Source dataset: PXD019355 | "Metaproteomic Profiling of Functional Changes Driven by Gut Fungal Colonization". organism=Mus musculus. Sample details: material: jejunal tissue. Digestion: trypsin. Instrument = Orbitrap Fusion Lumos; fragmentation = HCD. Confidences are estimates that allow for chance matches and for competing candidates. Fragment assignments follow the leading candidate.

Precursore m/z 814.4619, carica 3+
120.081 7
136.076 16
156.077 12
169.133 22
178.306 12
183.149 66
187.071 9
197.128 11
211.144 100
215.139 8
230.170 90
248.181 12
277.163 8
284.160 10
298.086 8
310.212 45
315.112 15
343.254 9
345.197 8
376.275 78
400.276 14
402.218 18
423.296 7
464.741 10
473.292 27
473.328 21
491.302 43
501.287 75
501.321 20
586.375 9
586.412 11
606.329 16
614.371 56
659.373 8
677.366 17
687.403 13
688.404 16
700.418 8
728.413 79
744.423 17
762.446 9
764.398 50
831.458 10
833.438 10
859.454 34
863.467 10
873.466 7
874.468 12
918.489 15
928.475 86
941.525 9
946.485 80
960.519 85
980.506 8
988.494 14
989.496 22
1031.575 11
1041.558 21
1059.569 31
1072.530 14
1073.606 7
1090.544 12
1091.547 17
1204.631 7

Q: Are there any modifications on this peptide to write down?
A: Yes, it carries a TMT 6/10/11-plex tag on the N-terminus and a TMT 6/10/11-plex tag on K19.

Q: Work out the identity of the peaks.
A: 376.275 -> y(1) +K(tmt), 491.302 -> y(2) +D, 606.329 -> y(3) +D, 677.366 -> y(4) +A, 764.398 -> y(5) +S, 863.467 -> y(6) +V, 960.519 -> y(7) +P, 1073.606 -> y(8) +L, 345.197 -> b(1) +(tmt)-D, 402.218 -> b(2) +G, 501.287 -> b(3) +V, 614.371 -> b(4) +I, 728.413 -> b(5) +N, 859.454 -> b(6) +M, 946.485 -> b(7) +S, 1059.569 -> b(8) +I, 928.475 -> b(7)-18, 1041.558 -> b(8)-18, 473.292 -> a(3), 586.375 -> a(4), 700.418 -> a(5), 831.458 -> a(6), 918.489 -> a(7), 1031.575 -> a(8), 169.133 -> internal-PV-28, 183.149 -> internal-IP-28, 187.071 -> internal-AD, 197.128 -> internal-PV, 211.144 -> internal-IP, 284.160 -> internal-PVS, 310.212 -> internal-PIV, 423.296 -> internal-IPIV, 230.170 -> whole tag

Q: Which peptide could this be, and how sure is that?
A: (tmt)-DGVINMSIPIVLPVSADDK(tmt)
Probability correct: 0.99

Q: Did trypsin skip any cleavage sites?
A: Zero missed sites.